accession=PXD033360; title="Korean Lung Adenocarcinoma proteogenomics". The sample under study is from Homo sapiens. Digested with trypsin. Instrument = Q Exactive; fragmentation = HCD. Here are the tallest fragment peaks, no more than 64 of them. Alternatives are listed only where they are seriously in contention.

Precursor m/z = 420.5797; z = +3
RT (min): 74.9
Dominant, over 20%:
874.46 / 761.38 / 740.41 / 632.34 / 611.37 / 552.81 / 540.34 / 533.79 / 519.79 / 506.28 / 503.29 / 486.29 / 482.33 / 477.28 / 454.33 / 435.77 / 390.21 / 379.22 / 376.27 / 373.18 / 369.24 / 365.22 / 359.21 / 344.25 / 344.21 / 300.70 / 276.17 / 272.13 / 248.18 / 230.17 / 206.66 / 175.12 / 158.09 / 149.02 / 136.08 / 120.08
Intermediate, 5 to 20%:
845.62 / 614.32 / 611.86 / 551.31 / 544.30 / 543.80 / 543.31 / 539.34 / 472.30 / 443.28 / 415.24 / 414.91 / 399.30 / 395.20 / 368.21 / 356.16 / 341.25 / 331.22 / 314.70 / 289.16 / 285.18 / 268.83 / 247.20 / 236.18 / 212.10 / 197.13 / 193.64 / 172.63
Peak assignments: {"158.09": "y1-NH3", "175.12": "y1", "193.64": "b1 2+", "230.17": "tag ion", "272.13": "y2-NH3", "289.16": "y2", "314.70": "b3 2+", "373.18": "y3-NH3", "379.22": "b4 2+", "390.21": "y3", "414.91": "prec-NH3 3+", "415.24": "prec-NH3 3+ M+1", "435.77": "b5 2+", "477.28": "b6-H2O 2+", "482.33": "b2-NH3", "486.29": "b6 2+", "503.29": "y4", "543.31": "b7 2+", "611.37": "b3-NH3", "614.32": "y5-H2O", "632.34": "y5", "740.41": "b4-NH3", "761.38": "y6", "874.46": "y7"}
Match: [+229.1629]-RLEELTNR (high)
Mods: a TMT 6/10/11-plex tag on the N-terminus | Formula: C50[13C]4H95N16[15N]O17 | Calculated monoisotopic mass: 1258.7196 Da | Mass error: -1.9 ppm | Bonds covered: 7 of 7 | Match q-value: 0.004 | Organism: Homo sapiens | Measured neutral mass: 1258.717 Da | Residues whose order the peaks leave open: none